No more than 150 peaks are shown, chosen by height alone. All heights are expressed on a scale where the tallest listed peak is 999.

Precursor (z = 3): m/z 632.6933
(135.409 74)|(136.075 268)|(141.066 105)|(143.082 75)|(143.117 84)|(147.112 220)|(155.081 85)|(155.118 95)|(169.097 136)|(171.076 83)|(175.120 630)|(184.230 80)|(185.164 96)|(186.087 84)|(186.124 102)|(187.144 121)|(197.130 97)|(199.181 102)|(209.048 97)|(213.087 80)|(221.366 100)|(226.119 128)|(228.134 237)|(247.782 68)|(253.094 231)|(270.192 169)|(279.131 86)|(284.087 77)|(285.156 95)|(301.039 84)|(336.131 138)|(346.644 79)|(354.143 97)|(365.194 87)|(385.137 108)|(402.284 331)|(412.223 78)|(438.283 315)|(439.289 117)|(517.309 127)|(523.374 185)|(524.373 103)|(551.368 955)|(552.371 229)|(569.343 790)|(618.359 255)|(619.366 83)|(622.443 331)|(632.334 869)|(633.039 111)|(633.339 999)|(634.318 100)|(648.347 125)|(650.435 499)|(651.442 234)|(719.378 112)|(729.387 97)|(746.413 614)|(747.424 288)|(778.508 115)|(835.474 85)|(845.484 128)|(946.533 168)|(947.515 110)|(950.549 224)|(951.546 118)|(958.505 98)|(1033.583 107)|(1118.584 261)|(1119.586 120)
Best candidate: RIPALVQGDTVQTDKVR (confidence 0.99)
Elemental formula: C81H142N26O26 | Calculated monoisotopic mass: 1895.0589 Da | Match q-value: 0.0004 | From protein: Rieske iron-sulfur protein (NITMOv2_4519, A0A0K2GIW0) | Position in protein: 96-112 | Neutral mass: 1895.058 Da
Matched peaks: [(551.368, "b5"), (175.120, "y1"), (746.413, "y6"), (650.435, "b6"), (622.443, "a6"), (402.284, "y3"), (438.283, "b4"), (747.424, "y6 isotope"), (1118.584, "y10"), (618.359, "y5"), (228.134, "internal-VQ"), (651.442, "b6 isotope"), (552.371, "b5 isotope"), (950.549, "b9"), (523.374, "a5"), (270.192, "b2"), (946.533, "y8"), (169.097, "internal-PA"), (845.484, "y7"), (517.309, "y4"), (1119.586, "y10 isotope"), (951.546, "b9 isotope"), (439.289, "b4 isotope"), (1033.583, "b10-H2O"), (524.373, "a5 isotope"), (729.387, "y6-NH3"), (285.156, "internal-VQG"), (365.194, "y6-NH3^2+"), (186.087, "internal-QG"), (619.366, "y5 isotope")]

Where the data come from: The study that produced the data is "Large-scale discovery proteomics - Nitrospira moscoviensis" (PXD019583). Material from Nitrospira moscoviensis was analysed. Sample details: strain: M-1; genome: NZ_CP011801.1; material: cells; medium: NOB mineral salts medium with nitrite; setting: membrane bioreactor, steady state; extract: membrane protein fraction (DDM solubilised). Protein digestion was performed with trypsin. Instrument of acquisition: Q Exactive.